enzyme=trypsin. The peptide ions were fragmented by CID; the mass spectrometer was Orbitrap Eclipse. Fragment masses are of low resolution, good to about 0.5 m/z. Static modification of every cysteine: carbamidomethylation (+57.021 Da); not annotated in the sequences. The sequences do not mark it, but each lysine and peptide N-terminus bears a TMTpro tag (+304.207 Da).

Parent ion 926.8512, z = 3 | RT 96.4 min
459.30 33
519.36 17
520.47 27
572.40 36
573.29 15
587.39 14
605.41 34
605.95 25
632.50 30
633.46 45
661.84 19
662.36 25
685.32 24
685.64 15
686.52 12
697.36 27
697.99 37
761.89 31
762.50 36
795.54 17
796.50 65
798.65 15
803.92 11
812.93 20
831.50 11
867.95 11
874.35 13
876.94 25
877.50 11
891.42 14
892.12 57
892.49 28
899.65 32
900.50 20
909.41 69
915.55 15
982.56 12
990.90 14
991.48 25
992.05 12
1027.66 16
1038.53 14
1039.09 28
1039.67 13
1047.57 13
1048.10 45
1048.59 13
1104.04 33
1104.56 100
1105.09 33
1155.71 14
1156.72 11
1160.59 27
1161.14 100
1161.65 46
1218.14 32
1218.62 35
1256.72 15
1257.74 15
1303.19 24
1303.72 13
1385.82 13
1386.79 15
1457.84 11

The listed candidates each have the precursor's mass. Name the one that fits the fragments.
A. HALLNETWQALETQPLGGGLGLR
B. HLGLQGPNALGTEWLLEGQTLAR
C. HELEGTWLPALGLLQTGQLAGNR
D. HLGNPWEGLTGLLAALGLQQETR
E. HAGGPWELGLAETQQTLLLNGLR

E = HAGGPWELGLAETQQTLLLNGLR. Match counts for b and y ions: 6 for A, 4 for B, 3 for C, 3 for D and 23 for E.

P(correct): 0.90
Peak assignments:
459.30  y4
572.40  y5
685.32  y6
798.65  y7
899.65  y8
1027.66  y9
1155.71  y10
1256.72  y11
1385.82  y12
520.47  b7++
605.41  b9++
661.84  b10++
697.36  b11++
761.89  b12++
876.94  b14++
991.48  b16++
1047.57  b17++
1104.56  b18++
1218.14  b20++
1303.19  b22++
892.49  b6-H2O
573.29  y5 isotope
900.50  y8 isotope
1156.72  y10 isotope
1257.74  y11 isotope